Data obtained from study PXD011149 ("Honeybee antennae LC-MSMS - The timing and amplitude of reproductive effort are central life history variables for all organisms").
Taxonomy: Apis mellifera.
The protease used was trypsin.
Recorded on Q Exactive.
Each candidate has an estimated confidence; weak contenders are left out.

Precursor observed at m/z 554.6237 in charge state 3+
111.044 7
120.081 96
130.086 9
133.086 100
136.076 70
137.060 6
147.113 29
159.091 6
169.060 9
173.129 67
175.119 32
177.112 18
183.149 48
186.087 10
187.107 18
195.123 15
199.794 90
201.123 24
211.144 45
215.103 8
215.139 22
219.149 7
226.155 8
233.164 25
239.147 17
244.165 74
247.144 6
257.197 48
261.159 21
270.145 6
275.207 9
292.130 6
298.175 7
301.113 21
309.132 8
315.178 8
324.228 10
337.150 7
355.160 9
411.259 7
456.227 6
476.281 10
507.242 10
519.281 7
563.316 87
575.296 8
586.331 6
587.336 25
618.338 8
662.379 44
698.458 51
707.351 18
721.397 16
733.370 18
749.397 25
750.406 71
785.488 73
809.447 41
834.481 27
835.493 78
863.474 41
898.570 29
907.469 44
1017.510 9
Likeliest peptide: IFVSDYQFVSSITR, 90%
Theoretical neutral mass: 1660.8461 Da
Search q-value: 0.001
From protein: Uncharacterized protein LOC408695 (LOC408695, A0A7M7R306)
Residues: 264-277
Protein's organism: Apis mellifera
Fragment ions: {"120.081": "immonium F", "136.076": "immonium Y", "175.119": "y1+", "233.164": "a2+", "261.159": "b2+", "476.281": "y4+", "563.316": "y5+", "662.379": "y6+", "809.447": "y7+"}